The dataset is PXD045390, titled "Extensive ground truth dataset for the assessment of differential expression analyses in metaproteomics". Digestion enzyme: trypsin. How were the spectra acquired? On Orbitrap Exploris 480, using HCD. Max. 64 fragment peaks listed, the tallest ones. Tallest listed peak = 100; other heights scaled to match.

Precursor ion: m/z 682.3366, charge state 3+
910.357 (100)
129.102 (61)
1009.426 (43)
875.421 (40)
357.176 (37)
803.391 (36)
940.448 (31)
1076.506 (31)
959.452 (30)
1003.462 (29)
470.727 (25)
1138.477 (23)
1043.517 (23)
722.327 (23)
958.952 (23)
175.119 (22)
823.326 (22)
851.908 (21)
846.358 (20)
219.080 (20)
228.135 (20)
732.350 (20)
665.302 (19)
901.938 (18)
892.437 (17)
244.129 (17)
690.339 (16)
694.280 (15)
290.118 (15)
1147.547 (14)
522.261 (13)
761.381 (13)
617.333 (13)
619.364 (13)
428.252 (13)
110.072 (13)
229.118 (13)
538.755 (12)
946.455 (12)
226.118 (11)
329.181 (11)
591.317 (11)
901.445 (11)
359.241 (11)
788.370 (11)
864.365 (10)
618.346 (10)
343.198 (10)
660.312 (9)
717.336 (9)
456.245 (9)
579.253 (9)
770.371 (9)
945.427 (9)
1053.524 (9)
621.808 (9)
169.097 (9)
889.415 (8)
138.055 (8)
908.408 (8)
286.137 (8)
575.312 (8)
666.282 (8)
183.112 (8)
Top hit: KDVYNEDKLHADEEALR
ID confidence: 99%
Could also be: n/a
Elemental formula: C87H137N25O32
Matched intensity: 32%
Cleavages seen: 12 of 16
Order not shown by the fragments: N5-D7, A15-L16
What each peak is: 175.119 is y1, 359.241 is y3, 617.333 is y5, 732.350 is y6, 803.391 is y7, 940.448 is y8, 470.727 is y8^2, 1053.524 is y9, 591.317 is y10^2, 770.371 is y13^2, 851.908 is y14^2, 901.445 is y15^2, 958.952 is y16^2, 244.129 is b2, 343.198 is b3, 864.365 is b7, 621.808 is b10^2, 892.437 is y15-H2O^2, 226.118 is b2-H2O, 846.358 is b7-H2O, 110.072 is imm H, 959.452 is y16^2 M+1
Likely co-fragmented peptide: NREIM(+15.99)GATNPANADEGTIR (3+, m/z 682.66): 575.312 is y5, 660.312 is b5, 690.339 is y6, 717.336 is b6, 761.381 is y7, 788.370 is b7, 875.421 is y8, 889.415 is b8, 946.455 is y9, 1003.462 is b9, 1043.517 is y10